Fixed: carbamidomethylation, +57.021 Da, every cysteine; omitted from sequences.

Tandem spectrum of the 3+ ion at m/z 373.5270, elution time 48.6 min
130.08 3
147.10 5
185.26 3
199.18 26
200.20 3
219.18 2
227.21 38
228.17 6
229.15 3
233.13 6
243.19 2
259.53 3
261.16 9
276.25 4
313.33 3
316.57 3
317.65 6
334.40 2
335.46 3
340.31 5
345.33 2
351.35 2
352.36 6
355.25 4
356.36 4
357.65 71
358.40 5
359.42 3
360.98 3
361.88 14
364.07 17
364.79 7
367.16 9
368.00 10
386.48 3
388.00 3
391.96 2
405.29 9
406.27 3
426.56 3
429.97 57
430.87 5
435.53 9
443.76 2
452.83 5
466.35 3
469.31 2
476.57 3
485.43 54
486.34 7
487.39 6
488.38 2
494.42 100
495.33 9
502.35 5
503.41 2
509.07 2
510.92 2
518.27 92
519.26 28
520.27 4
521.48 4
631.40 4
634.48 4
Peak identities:
- 147.10: y1
- 261.16: y2 or b2
- 364.07: b6-H2O++
- 368.00: prec-H2O+++
- 429.97: y7++ or b7++
- 485.43: b4 or y8-H2O++
- 494.42: y8++
- 634.48: y5
Top hit: MESHFLINK
Confidence in the match: 0.99
Close rivals: -
Modified residues: none | Calculated monoisotopic mass: 1117.5590 Da | Precursor error: +0.1 ppm | Bonds covered: 3 of 8 | Measured neutral mass: 1117.559 Da

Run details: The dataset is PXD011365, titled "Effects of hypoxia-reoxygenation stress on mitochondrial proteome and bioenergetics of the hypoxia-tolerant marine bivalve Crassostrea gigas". Species of origin: Magallana gigas. Digestion was done with trypsin. For these spectra the fragmentation method was CID. Fragment masses are of low resolution, good to about 0.5 m/z.